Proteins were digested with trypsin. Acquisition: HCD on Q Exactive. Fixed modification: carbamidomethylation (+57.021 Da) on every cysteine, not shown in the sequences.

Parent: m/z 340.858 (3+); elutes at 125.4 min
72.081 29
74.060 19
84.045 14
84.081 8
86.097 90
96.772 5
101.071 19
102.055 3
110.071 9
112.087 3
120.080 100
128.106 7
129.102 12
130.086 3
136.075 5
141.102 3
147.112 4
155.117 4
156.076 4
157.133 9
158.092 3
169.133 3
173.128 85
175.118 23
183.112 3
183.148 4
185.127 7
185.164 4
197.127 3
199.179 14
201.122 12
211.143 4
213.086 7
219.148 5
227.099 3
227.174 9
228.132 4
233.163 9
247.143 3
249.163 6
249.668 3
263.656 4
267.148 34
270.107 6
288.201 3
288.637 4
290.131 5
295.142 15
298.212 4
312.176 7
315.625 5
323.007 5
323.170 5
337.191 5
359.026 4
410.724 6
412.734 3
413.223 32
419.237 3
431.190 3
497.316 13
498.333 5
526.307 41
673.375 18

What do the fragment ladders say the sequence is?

From precursor m/z 340.858 and charge 3+, the neutral mass comes to 1019.552 Da.

Start at 19.018 (water plus a proton) and follow the y series from the C-terminus:
y1 175.118: +156.100 = R
y2 312.176: +137.058 = H
y3 413.223: +101.047 = T
y4 526.307: +113.084 = L/I
y5 673.375: +147.068 = F
MH+ minus the last y ion: 347.18 = residues left unassigned

So far the sequence reads [347.18]FLTHR, with masses in place of the unread parts. I and L are not distinguished.

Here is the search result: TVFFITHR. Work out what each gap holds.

347.18 = TVF (calculated 347.185)
Total: 1019.555 Da calculated, 1019.552 Da from the precursor.

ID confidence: 99%
Assignments: 175.118 y1 | 312.176 y2 | 413.223 y3 | 526.307 y4 | 263.656 y4^2 | 673.375 y5 | 337.191 y5^2 | 410.724 y6^2 | 201.122 b2 | 158.092 y1-NH3 | 183.112 b2-H2O | 74.060 a1 | 173.128 a2 | 219.148 VF-CO internal | 247.143 VF internal | 267.148 FF-CO internal | 295.142 FF internal | 72.081 Imm-V | 86.097 Imm-L/I | 110.071 Imm-H | 112.087 Imm-R-NH3 | 120.080 Imm-F